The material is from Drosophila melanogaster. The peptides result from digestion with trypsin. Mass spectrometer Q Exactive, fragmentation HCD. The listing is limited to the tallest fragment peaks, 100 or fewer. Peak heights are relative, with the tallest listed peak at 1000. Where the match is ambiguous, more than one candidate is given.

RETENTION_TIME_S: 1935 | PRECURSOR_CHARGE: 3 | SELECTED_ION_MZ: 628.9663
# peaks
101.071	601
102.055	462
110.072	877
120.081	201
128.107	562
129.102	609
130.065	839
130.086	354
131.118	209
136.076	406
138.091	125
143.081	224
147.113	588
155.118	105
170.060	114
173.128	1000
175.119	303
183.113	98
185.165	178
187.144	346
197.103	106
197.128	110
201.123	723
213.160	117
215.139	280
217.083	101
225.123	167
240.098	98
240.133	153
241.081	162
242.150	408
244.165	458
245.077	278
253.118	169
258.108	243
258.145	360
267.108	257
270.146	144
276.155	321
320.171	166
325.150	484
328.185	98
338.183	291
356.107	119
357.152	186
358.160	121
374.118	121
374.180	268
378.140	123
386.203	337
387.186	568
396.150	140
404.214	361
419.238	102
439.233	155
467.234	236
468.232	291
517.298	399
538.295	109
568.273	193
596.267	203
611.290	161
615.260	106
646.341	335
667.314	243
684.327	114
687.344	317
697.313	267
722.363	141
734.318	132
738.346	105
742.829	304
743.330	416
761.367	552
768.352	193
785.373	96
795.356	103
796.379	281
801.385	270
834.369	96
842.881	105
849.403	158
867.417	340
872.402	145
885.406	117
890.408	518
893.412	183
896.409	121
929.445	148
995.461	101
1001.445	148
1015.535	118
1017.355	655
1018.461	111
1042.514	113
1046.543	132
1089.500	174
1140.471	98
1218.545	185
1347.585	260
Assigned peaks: 147.113 -> y1, 276.155 -> y2, 404.214 -> y3, 517.298 -> y4, 646.341 -> y5, 761.367 -> y6, 890.408 -> y7, 1018.461 -> y8, 1089.500 -> y9, 1218.545 -> y10, 1347.585 -> y11, 742.829 -> y12^2+, 842.881 -> y14^2+, 893.412 -> y15^2+, 201.123 -> b2, 538.295 -> b5, 796.379 -> b7, 867.417 -> b8, 129.102 -> y1-H2O, 130.086 -> y1-NH3, 258.145 -> y2-H2O, 386.203 -> y3-H2O, 387.186 -> y3-NH3, 872.402 -> y7-H2O, 1001.445 -> y8-NH3, 734.318 -> y12-NH3^2+, 834.369 -> y14-NH3^2+, 183.113 -> b2-H2O, 270.146 -> b3-H2O, 849.403 -> b8-H2O, 173.128 -> a2, 320.171 -> int(SIH-H2O), 338.183 -> int(SIH), 356.107 -> int(EDE-H2O), 358.160 -> int(DEI), 374.118 -> int(EDE), 378.140 -> int(HEE-H2O), 396.150 -> int(HEE), 101.071 -> Q immonium, 102.055 -> E immonium, 110.072 -> H immonium, 743.330 -> y12^2+ isotope
Ranking:
- VTSIHEEAQEDEIQEK, 99%
Theoretical neutral mass: 1883.8749 Da; Mass error: +1.2 ppm; Bond coverage: 14 of 15; Taxon: Drosophila melanogaster